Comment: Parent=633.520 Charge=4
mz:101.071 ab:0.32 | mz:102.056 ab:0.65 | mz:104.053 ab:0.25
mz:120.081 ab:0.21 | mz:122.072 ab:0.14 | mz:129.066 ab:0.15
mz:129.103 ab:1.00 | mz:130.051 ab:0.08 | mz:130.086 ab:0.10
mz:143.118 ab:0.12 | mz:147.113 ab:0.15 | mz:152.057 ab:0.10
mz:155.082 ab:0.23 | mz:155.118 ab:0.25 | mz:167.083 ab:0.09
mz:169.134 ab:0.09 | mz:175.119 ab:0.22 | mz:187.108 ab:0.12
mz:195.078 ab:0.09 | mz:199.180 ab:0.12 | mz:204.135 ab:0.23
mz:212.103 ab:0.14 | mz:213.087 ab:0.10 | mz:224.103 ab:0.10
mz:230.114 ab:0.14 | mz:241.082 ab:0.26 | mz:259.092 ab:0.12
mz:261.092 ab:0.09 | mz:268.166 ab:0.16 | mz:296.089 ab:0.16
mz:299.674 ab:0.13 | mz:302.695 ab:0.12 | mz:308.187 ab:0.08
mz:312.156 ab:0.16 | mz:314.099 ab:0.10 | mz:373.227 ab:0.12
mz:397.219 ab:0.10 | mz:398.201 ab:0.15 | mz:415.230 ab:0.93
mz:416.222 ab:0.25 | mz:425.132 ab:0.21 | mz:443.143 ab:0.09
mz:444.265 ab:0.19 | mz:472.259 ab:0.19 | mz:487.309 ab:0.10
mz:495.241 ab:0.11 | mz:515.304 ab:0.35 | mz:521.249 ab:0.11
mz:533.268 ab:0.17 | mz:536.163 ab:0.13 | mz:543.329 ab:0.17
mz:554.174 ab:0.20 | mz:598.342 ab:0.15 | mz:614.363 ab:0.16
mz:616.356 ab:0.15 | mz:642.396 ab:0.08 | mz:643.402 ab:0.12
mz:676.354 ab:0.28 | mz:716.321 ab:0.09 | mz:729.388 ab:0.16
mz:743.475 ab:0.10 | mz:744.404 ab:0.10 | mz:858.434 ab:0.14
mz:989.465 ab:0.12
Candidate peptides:
1. KLMAATQEES(ph)DEEMEDAKPNGK (0.98)
Mods: phosphorylation on S10; Formula: C99H164N27O44PS2; Calculated mass: 2530.0605 Da; Bond coverage: 13 of 21; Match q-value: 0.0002; Protein: FK506-binding protein 4 (fkr-4, Q7SCN0); Location: 115-136; Precursor neutral mass: 2530.051 Da; Order taken from the database: K1-M3, E8-E13, P19-N20
Explained peaks:
101.071: immonium Q
102.056: immonium E
104.053: immonium M
129.103: y1-H2O
130.086: y1-NH3
147.113: y1
187.108: y2-NH3
204.135: y2
299.674: b6-H2O^2
373.227: b3
397.219: y4-H2O
398.201: y4-NH3
415.230: y4
444.265: b4
487.309: a5
495.241: y9^2
515.304: b5
543.329: y5
598.342: b6-H2O
614.363: y6
616.356: b6
729.388: y7
744.404: b7
858.434: y8
989.465: y9

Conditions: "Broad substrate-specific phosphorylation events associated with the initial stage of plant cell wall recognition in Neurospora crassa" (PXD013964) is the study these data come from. Sample organism: Neurospora crassa. Protease for the digest: trypsin. The data come from Q Exactive.